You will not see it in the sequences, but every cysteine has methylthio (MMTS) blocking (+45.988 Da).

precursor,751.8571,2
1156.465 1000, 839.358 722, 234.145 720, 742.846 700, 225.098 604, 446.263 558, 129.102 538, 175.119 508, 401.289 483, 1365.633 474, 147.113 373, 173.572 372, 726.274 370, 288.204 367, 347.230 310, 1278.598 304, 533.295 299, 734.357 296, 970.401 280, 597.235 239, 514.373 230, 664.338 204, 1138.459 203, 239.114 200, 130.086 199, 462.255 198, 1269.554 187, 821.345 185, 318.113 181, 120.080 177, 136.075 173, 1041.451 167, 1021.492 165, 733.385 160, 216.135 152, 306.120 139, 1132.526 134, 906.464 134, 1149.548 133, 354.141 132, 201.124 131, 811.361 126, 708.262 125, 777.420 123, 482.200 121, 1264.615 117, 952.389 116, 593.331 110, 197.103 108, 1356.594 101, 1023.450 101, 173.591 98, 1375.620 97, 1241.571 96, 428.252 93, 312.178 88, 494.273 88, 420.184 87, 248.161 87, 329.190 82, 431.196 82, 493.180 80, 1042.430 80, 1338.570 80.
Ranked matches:
1) HTLDGAACLLNSNK [0.55]
Peak annotations:
1156.465 1000 [?], 839.358 722 [?], 234.145 720 [?], 742.846 700 [precursor-H2O++], 225.098 604 [?], 446.263 558 [?], 129.102 538 [y1-H2O], 175.119 508 [?], 401.289 483 [?], 1365.633 474 [y13], 147.113 373 [y1], 173.572 372 [?], 726.274 370 [?], 288.204 367 [?], 347.230 310 [?], 1278.598 304 [?], 533.295 299 [?], 734.357 296 [?], 970.401 280 [?], 597.235 239 [?], 514.373 230 [?], 664.338 204 [?], 1138.459 203 [?], 239.114 200 [b2], 130.086 199 [y1-NH3], 462.255 198 [?], 1269.554 187 [?], 821.345 185 [?], 318.113 181 [?], 120.080 177 [?], 136.075 173 [?], 1041.451 167 [?], 1021.492 165 [?], 733.385 160 [?], 216.135 152 [?], 306.120 139 [?], 1132.526 134 [?], 906.464 134 [?], 1149.548 133 [?], 354.141 132 [?], 201.124 131 [?], 811.361 126 [?], 708.262 125 [?], 777.420 123 [?], 482.200 121 [?], 1264.615 117 [y12], 952.389 116 [?], 593.331 110 [?], 197.103 108 [?], 1356.594 101 [b13], 1023.450 101 [?], 173.591 98 [?], 1375.620 97 [?], 1241.571 96 [?], 428.252 93 [?], 312.178 88 [?], 494.273 88 [?], 420.184 87 [?], 248.161 87 [?], 329.190 82 [?], 431.196 82 [?], 493.180 80 [?], 1042.430 80 [?], 1338.570 80 [b13-H2O].
Probable second peptide in the scan: HSEQDELMADISK, 2+, precursor 751.84. Ions: b2 225.098, y2 234.145, y3 347.230, b3 354.141, y4 462.255, b4 482.200, y5 533.295, y7 777.420, y8 906.464, y9 1021.492, y10 1149.548

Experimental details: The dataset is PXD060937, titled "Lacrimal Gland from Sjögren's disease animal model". The analysed material came from Mus musculus. The sample: material: lacrimal gland; strain: BALB/c; health: healthy control; time: 38 weeks of age; extract: urea lysate, S-Trap tryptic digest. Digestion of the proteins employed trypsin. The instrument in this experiment was Orbitrap Fusion ETD; ions were fragmented by HCD.